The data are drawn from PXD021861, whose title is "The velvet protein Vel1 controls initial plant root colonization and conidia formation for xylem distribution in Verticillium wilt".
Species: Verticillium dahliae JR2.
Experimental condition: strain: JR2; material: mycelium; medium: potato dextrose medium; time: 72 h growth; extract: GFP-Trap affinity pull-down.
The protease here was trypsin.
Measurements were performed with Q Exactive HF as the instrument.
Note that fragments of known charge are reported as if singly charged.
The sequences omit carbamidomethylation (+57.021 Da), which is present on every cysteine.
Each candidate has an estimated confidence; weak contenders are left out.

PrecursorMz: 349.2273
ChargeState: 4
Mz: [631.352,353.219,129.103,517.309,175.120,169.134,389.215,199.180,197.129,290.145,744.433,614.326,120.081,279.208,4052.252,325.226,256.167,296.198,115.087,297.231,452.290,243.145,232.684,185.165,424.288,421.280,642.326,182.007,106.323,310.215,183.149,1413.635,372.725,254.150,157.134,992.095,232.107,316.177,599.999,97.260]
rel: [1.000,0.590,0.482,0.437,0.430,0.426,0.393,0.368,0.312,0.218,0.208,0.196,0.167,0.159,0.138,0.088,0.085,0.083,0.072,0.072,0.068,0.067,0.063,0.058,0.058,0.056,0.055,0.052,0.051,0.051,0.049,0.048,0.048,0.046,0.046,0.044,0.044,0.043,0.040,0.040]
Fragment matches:
y1 175.12
y2 290.15
y3 389.22
y4 517.31
y5 631.35
y5++ 316.18
y6 744.43
y6++ 372.73
y5-NH3 614.33
b4-NH3 421.28
internal-PV-CO 169.13
internal-PV 197.13
internal-NK 243.15
internal-PVV 296.20
internal-KPV 325.23
Putative peptide: IKPVVIINKVDR
Confidence in the match: 0.99
Modified residues: none
Chemical formula: C64H116N18O16
Calculated monoisotopic mass: 1392.8817 Da
Precursor mass error: -1.1 ppm
Cleavages seen: 6 of 11
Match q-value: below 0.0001
Protein match: Elongation factor 2 (BJF96_g2398, A0A2J8CTE7)
Position in protein: 153-164